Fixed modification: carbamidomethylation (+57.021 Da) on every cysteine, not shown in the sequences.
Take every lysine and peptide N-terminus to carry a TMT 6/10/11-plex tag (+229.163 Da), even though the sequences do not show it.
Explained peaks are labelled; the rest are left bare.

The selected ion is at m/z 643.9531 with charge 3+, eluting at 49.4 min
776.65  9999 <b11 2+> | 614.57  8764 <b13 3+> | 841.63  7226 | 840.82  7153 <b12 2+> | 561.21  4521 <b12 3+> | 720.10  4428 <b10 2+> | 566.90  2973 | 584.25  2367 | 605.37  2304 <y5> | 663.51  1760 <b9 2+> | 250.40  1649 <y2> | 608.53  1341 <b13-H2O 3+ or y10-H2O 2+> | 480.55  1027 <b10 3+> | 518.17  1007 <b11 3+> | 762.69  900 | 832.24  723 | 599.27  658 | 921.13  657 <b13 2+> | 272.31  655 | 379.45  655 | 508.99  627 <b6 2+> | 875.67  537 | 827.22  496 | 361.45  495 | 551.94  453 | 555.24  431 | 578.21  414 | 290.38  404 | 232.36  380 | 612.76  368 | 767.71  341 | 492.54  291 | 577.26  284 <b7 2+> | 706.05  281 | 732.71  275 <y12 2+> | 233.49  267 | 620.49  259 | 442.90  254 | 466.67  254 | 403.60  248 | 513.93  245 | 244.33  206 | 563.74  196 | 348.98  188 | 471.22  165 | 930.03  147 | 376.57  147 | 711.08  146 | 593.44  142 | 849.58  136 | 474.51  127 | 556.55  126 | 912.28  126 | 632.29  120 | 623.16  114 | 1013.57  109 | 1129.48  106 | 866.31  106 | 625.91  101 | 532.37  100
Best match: VHTECCHGDLLECA (99%)
Modifications: only the fixed ones; Calculated mass: 1928.8382 Da; Explained intensity: 65%; Backbone bonds with an ion: 8 of 13; Observed mass: 1928.837 Da; Specificity: one end was not made by the enzyme

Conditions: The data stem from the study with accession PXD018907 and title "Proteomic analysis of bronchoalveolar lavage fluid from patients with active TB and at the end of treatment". Source organism: Homo sapiens. Sample details: material: bronchoalveolar lavage fluid supernatant; mixed groups: active TB pretreatment and end of treatment in one TMT set; extract: albumin and IgG depleted, C18 StageTip fractionated peptides; fraction: fraction 2. The enzyme used for digestion was trypsin. Spectra from Orbitrap Fusion Lumos, fragmentation method CID. Expect fragment mass errors of up to 0.5 m/z.